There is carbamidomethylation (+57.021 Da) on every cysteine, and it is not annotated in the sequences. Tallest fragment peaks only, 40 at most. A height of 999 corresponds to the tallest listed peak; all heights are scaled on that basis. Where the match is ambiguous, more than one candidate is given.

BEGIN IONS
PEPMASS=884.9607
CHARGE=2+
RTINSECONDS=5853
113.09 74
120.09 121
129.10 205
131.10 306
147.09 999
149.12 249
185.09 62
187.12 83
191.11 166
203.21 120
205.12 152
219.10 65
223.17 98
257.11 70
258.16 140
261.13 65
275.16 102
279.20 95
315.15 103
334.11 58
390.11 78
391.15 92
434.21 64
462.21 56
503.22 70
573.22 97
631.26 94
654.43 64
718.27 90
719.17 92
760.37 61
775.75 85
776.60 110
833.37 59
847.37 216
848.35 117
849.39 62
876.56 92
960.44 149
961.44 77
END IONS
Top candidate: AFDGASLFLSEKLDQK
Estimated confidence: 0.99
Precursor error: +1.4 ppm
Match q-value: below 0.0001
Protein's organism: Mus musculus
Precursor neutral mass: 1767.907 Da
Order not shown by the fragments: A1-F2, S6-F8
Assignments:
120.09 F immonium
129.10 y1-H2O
147.09 y1
191.11 a2
219.10 b2
257.11 y2-H2O
258.16 y2-NH3
275.16 y2
334.11 b3
390.11 y3
391.15 b4
434.21 a5
462.21 b5
503.22 y4
631.26 y5
654.43 y11(2+)
718.27 y13(2+)
760.37 y6
847.37 y7
848.35 y7 iso1
960.44 y8
961.44 y8 iso1

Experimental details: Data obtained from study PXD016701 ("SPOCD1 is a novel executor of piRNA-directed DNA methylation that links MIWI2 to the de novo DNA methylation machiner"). In terms of species, the sample is from Mus musculus. The proteins had been digested by trypsin. Spectra were recorded on Orbitrap Fusion Lumos using HCD fragmentation. The fragment scans are low resolution (about ±0.5 m/z).